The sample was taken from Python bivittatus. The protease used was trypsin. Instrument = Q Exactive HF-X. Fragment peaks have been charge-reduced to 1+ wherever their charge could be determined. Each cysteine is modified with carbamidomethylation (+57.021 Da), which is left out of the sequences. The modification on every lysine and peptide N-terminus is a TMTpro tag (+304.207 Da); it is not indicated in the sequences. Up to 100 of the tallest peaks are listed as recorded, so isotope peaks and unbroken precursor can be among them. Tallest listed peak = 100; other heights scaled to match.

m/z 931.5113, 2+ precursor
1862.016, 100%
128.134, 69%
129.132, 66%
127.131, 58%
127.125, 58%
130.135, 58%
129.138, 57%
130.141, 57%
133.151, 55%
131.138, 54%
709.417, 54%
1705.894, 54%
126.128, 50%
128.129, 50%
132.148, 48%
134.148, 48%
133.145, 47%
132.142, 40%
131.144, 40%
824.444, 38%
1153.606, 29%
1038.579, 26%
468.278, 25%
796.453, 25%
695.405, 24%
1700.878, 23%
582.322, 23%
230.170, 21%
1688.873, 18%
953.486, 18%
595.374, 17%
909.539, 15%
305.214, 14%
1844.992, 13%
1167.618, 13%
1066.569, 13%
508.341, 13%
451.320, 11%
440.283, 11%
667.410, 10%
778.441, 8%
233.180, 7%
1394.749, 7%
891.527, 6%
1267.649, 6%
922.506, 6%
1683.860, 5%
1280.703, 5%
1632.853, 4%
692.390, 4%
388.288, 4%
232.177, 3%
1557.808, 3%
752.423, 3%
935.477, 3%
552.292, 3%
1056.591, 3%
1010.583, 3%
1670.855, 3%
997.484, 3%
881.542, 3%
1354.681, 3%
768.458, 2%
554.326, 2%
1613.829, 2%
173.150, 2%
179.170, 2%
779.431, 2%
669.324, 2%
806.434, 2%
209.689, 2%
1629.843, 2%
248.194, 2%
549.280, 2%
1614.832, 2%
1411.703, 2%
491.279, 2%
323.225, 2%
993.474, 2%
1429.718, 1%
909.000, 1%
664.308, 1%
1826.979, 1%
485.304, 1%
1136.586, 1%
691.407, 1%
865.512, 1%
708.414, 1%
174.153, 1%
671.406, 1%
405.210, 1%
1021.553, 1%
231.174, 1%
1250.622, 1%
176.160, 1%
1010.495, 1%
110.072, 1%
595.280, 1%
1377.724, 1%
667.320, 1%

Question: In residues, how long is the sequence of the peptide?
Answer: Number of residues: 11.

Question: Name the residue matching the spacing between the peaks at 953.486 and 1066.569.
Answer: The separation is 113.083, consistent with leucine or isoleucine (L/I) at residue mass 113.084.

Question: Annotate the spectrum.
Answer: y1 (451.32), y2 (508.34), y3 (595.37), y4 (709.42), y5 (824.44), y6 (953.49), y7 (1066.57), y8 (1167.62), y9 (1280.70), y10 (1394.75), b1 (468.28), b2 (582.32), b3 (695.41), b4 (796.45), b5 (909.54), b6 (1038.58), b7 (1153.61), b8 (1267.65), b9 (1354.68), b10 (1411.70), y4-H2O (691.41), y4-NH3 (692.39), y5-H2O (806.43), y6-H2O (935.48), y10-NH3 (1377.72), b4-H2O (778.44), b4-NH3 (779.43), b5-H2O (891.53), b6-NH3 (1021.55), b7-NH3 (1136.59), b8-NH3 (1250.62), a1 (440.28), a2 (554.33), a3 (667.41), a4 (768.46), a5 (881.54), a6 (1010.58), precursor-H2O^2+ (922.51), precursor (1862.02), cleaved tag (305.21), reporter (126.13), reporter (127.13), reporter (127.13), reporter (128.13), reporter (128.13), reporter (129.13), reporter (129.14), reporter (130.14), reporter (130.14), reporter (131.14), reporter (131.14), reporter (132.14), reporter (132.15), reporter (133.15), reporter (133.15), reporter (134.15)

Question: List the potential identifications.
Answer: YNLTLEN[+0.9840]NSGK
Confidence: 99%

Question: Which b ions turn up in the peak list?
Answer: b1, b2, b3, b4, b5, b6, b7, b8, b9 and b10.